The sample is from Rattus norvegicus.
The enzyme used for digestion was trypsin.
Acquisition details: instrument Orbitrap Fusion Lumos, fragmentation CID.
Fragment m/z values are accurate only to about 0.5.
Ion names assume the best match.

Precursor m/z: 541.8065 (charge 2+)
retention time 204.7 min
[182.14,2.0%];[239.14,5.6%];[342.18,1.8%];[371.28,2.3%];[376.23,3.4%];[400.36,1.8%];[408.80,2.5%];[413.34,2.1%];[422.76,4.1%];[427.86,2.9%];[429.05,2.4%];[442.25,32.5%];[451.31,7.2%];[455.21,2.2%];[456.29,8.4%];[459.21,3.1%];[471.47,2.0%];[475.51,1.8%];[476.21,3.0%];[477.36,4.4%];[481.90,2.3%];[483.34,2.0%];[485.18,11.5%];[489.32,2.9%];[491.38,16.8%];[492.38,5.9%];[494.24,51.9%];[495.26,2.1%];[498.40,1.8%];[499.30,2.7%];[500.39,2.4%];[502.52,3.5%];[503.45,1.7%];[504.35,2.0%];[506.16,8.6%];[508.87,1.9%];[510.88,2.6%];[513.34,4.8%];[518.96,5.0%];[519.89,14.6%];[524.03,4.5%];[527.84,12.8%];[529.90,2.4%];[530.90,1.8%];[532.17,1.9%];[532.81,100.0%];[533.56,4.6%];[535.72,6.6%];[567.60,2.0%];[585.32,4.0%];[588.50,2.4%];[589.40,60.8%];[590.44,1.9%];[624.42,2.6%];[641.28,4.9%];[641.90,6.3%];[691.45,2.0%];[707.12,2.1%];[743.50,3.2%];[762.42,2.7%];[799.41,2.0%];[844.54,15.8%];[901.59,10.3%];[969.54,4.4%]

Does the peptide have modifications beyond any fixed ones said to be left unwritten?
Yes, the peptide carries a TMT 6/10/11-plex tag on the N-terminus.

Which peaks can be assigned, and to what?
y1 +Y 182.14, y2 +G 239.14, y5 +PGT 494.24, y6 +F 641.28, b2 +[+229.1629]-VL 442.25, b3 +F 589.40, b5 +PG 743.50, b6 +T 844.54, b7 +G 901.59, y5-18 476.21, precursor-18^2 532.81, y5 M+1 495.26, b3 M+1 590.44

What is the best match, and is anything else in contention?
1. [+229.1629]-VLFPGTGY (0.98)

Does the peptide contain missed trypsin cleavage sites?
None present.

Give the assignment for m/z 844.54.
The ion observed at m/z 844.54 is b6. It represents the first 6 residues (VLFPGT), charge 1+.

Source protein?
Fatty acid synthase (Fasn, P12785), residues 884 to 891.

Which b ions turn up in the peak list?
b2, b3, b5, b6 and b7.